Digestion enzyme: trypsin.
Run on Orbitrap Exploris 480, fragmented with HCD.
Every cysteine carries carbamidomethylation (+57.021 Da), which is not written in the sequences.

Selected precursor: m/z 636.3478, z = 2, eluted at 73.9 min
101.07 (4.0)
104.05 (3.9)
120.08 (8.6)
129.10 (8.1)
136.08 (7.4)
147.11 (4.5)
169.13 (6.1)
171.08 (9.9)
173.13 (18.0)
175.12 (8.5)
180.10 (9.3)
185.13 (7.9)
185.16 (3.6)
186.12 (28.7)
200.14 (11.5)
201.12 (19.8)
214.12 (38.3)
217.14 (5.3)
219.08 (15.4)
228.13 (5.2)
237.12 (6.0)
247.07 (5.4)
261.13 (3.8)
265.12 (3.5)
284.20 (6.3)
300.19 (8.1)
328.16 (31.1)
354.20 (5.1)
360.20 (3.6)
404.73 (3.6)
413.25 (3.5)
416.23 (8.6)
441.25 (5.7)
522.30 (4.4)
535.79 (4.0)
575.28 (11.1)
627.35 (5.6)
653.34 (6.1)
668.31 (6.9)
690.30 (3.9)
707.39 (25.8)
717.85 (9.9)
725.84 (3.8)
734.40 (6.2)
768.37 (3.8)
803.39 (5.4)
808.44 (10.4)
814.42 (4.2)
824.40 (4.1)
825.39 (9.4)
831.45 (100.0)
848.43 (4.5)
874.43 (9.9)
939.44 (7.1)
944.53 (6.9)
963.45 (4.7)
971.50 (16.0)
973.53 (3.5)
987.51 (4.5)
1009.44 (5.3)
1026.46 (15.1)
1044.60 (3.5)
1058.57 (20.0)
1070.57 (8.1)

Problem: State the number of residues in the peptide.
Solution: A total of 11 residues.

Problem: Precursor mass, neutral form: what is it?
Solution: 1270.681 Da, where the mass equals 2 times (m/z − 1.00728).

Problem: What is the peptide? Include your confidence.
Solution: NVNIPGIQNFR
P(correct): 99%

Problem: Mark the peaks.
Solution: 831.45 [y7+], 214.12 [b2+], 328.16 [b3+], 186.12 [a2+], 1058.57 [y9+], 200.14 [int NI-CO], 120.08 [Imm-F], 416.23 [y7++], 175.12 [y1+], 944.53 [y8+], 734.40 [y6+], 441.25 [b4+], 228.13 [int NI], 814.42 [y7-NH3+], 101.07 [Imm-Q], 413.25 [a4+]
Another precursor seems to contribute: DMSNGDMFLSR (2+), giving 247.07 [b2+], 522.30 [y4+], 653.34 [y5+], 768.37 [y6+], 825.39 [y7+], 939.44 [y8+], 1026.46 [y9+]